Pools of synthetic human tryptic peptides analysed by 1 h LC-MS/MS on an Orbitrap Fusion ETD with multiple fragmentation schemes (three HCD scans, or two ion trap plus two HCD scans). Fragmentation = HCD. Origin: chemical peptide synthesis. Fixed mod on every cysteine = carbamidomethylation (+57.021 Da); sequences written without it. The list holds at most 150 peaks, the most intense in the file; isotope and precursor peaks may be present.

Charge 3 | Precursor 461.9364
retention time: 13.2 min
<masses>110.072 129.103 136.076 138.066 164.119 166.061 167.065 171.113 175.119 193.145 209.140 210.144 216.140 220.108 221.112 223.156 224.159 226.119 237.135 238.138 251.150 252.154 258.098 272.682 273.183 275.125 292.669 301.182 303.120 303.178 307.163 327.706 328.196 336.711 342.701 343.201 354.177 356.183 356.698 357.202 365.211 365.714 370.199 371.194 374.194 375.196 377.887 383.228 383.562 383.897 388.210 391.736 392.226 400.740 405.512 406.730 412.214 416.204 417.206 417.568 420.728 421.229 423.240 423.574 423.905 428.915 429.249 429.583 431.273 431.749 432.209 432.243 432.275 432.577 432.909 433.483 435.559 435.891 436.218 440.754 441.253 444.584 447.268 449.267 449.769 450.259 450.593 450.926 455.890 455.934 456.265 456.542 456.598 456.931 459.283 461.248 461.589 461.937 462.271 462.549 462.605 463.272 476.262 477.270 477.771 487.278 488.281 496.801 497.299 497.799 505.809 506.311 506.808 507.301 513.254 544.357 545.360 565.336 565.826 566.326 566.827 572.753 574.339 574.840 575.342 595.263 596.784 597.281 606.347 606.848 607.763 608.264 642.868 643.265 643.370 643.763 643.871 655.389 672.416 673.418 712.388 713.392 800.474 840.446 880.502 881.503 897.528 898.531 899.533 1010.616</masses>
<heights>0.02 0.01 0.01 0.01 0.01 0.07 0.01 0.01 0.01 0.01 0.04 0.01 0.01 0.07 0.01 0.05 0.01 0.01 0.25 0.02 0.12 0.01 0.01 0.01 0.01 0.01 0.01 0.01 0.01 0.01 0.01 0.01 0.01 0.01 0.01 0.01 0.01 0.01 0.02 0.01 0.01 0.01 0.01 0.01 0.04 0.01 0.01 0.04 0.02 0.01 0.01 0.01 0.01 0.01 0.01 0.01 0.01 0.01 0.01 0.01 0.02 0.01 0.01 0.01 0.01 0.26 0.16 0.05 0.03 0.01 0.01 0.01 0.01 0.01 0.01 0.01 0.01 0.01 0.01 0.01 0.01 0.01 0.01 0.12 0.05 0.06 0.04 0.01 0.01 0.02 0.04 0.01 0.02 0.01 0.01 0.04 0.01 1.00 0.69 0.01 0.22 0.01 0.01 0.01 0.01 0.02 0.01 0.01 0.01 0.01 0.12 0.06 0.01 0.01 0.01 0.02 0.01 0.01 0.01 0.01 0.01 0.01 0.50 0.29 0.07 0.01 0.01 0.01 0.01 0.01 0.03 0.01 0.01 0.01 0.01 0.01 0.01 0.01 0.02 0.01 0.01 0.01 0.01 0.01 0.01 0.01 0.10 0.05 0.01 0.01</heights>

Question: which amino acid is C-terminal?
R, arginine.

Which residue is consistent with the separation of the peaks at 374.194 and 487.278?
A residue mass of 113.084, that of leucine or isoleucine (L/I), matches the observed gap of 113.084.

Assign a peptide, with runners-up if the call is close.
VHHLPQQLKQR, 99%

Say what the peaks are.
461.937 precursor+++, 462.271 precursor+++ iso1, 574.339 y9++, 574.840 y9++ iso1, 428.915 y10+++, 237.135 b2, 462.605 precursor+++ iso2, 429.249 y10+++ iso1, 251.150 internal HL, 449.267 y7++, 505.809 y8++, 897.528 y7, 575.342 y9++ iso2, 506.311 y8++ iso1, 223.156 internal HL-CO, 898.531 y7 iso1, 429.583 y10+++ iso2, 449.769 y7++ iso1, 456.265 precursor-NH3+++, 374.194 b3, 383.228 y9+++, 209.140 a2, 431.273 y3, 455.934 precursor-H2O+++, 456.598 precursor-NH3+++ iso1, 544.357 y4, 238.138 b2 iso1, 110.072 Imm-H, 383.562 y9+++ iso1, 420.728 b7++, 487.278 b4, 356.698 b6++, 672.416 y5, 642.868 y10++, 565.826 y9-NH3++, 506.808 y8++ iso2, 252.154 internal HL iso1, 356.183 b3-H2O, 303.178 y2, 421.229 b7++ iso1, 175.119 y1, 643.370 y10++ iso1, 477.270 b8++, 899.533 y7 iso2, 566.326 y9-NH3++ iso1, 545.360 y4 iso1, 375.196 b3 iso1, 440.754 y7-NH3++, 400.740 y6++, 456.931 precursor-NH3+++ iso2, 275.125 internal HH, 357.202 b6++ iso1, 488.281 b4 iso1, 224.159 internal HL-CO iso1, 673.418 y5 iso1, 272.682 y4++, 712.388 b6, 226.119 internal PQ, 477.771 b8++ iso1, 497.299 y8-NH3++, 383.897 y9+++ iso2, 880.502 y7-NH3, 800.474 y6, 336.711 y5++, 392.226 y6-NH3++, 840.446 b7, 210.144 a2 iso1, 1010.616 y8, 354.177 internal PQQ, 643.871 y10++ iso2, 441.253 y7-NH3++ iso1, 328.196 y5-NH3++, 655.389 y5-NH3, 497.799 y8-NH3++ iso1, 292.669 b5++, 412.214 b7-NH3++, 388.210 internal HHL, 566.827 y9-NH3++ iso2, 881.503 y7-NH3 iso1, 476.262 internal HLPQ, 216.140 y3++, 459.283 a4, 273.183 y4++ iso1, 713.392 b6 iso1